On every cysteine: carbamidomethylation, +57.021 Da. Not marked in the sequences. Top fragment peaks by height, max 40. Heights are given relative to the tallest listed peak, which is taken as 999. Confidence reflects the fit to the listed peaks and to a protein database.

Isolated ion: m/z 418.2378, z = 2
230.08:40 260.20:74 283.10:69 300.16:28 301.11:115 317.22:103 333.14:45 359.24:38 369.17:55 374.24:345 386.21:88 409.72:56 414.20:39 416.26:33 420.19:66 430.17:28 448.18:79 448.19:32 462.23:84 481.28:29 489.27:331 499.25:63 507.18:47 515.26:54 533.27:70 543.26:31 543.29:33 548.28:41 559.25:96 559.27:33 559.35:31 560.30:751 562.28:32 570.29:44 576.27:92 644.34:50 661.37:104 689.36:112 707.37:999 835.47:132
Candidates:
1. KFADGGLK, 99%
PTMs: none | Chemical formula: C38H62N10O11 | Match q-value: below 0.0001 | Organism: Caulobacter vibrioides
Matched peaks: 230.08 (DGG internal); 260.20 (y2); 301.11 (ADGG internal); 317.22 (y3); 374.24 (y4); 409.72 (p-NH3 2+); 462.23 (b4); 489.27 (y5); 548.28 (a6); 559.25 (b6-NH3); 560.30 (y6); 576.27 (b6); 661.37 (a7); 689.36 (b7); 707.37 (y7); 835.47 (p)

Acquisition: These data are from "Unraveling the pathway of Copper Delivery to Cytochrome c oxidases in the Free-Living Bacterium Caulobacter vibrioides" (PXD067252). Sample source (organism): Caulobacter vibrioides NA1000. Sample details: strain: NA1000; material: whole cells. Protease for the digest: trypsin. Instrument of acquisition: timsTOF Pro.